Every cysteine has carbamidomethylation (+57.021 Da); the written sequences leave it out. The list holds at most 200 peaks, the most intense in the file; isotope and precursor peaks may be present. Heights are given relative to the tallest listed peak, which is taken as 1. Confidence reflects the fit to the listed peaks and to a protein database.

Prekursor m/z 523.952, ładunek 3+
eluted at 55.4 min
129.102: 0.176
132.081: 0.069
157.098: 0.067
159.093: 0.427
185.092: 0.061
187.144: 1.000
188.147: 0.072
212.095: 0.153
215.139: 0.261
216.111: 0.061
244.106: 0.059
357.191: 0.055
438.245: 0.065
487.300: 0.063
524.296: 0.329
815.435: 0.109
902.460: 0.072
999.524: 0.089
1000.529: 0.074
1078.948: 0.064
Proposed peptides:
- TIIGWPSPGKQNSGK, 90%
Calculated mass: 1568.8311 Da | Cleavages seen: 4 of 14 | Precursor neutral mass: 1568.834 Da
Fragment ions:
mz,ion
815.435,y(8)
902.460,y(9) +S
999.524,y(10) +P
215.139,b(2) +TI
129.102,y(1)-H2O
187.144,a(2)
157.098,int(PS-CO)
185.092,int(PS)
357.191,int(IGW)
159.093,W immonium
188.147,a(2) isotope
1000.529,y(10) isotope

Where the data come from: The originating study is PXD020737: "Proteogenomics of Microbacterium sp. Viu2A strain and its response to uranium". This one is from Microbacterium sp. Recorded for this sample: strain: Viu2A. Digestion: trypsin. MS/MS acquired on Q Exactive HF.